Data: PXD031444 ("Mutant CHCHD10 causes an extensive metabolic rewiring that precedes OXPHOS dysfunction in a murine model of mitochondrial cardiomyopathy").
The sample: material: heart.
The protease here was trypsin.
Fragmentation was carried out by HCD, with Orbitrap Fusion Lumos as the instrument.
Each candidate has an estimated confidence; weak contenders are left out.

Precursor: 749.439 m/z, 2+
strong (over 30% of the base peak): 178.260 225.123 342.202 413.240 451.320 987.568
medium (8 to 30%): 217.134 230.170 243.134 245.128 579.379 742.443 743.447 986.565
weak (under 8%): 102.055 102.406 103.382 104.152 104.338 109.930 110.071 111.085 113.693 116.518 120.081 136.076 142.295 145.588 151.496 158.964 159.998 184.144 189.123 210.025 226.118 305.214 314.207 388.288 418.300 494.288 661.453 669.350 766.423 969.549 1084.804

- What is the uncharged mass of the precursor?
  (m/z − 1.00728) × 2 = 1496.863 Da.

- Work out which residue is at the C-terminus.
  Lysine (K)

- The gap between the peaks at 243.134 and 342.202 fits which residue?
  They sit 99.068 apart, and that matches valine (V) (residue mass 99.068).

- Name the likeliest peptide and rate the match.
  [+42.0106]-SLVAVPFYQK[+304.2071]
Conf.: 99%

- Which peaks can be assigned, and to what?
  102.06 a(1), 120.08 F immonium, 136.08 Y immonium, 217.13 int PF-CO, 225.12 b(2)-H2O, 243.13 b(2), 245.13 int PF, 305.21 tag ion, 314.21 a(3), 342.20 b(3), 413.24 b(4), 451.32 y(1), 579.38 y(2), 742.44 y(3), 986.57 y(5)

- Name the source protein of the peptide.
  Myomesin 2 (Myom2, Q14BI5), residues 2 to 11.

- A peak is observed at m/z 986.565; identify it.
  For m/z 986.565, the assignment is y(5): the last 5 residues (PFYQK), charge 1+.